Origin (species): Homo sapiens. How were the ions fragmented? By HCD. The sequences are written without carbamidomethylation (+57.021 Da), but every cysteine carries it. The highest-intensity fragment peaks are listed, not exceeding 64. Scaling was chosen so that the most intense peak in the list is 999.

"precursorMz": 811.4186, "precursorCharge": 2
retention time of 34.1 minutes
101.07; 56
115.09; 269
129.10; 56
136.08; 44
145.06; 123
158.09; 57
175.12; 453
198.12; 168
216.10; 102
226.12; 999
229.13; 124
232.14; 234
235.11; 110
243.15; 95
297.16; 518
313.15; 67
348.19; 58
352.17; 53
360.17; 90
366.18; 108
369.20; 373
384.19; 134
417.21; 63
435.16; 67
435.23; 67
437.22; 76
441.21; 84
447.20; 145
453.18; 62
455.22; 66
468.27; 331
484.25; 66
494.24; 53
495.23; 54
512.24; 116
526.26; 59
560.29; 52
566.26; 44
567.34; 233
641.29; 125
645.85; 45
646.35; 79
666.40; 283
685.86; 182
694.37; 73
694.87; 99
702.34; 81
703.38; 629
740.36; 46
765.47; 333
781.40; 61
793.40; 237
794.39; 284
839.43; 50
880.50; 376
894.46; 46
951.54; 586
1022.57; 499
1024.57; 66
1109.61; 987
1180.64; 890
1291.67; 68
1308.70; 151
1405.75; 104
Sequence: SGAPQASAADVVVVHGR via the M+1 peak (strong)
Share of listed intensity explained: 78%
Bond coverage: 15 of 16
From protein: 3-ketoacyl-CoA thiolase, peroxisomal (ACAA1, P09110)
Location: 28-44
Protein's organism: Homo sapiens
Order taken from the database: S1-G2
Peak annotations:
* 101.07 = imm. Q
* 145.06 = b2
* 158.09 = y1-NH3
* 175.12 = y1
* 198.12 = PQ-CO internal
* 216.10 = b3
* 226.12 = PQ internal
* 232.14 = y2
* 297.16 = APQ internal
* 313.15 = b4
* 352.17 = y3-NH3
* 369.20 = y3
* 384.19 = PQAS internal
* 441.21 = b5
* 455.22 = PQASA internal
* 468.27 = y4
* 484.25 = a6
* 494.24 = b6-H2O
* 512.24 = b6
* 526.26 = PQASAA internal
* 567.34 = y5
* 645.85 = y13-H2O²⁺
* 646.35 = y13-NH3²⁺
* 666.40 = y6
* 694.37 = y14-H2O²⁺
* 694.87 = y14-NH3²⁺
* 703.38 = y14²⁺
* 765.47 = y7
* 880.50 = y8
* 951.54 = y9
* 1022.57 = y10
* 1109.61 = y11
* 1180.64 = y12
* 1291.67 = y13-NH3
* 1308.70 = y13
* 1405.75 = y14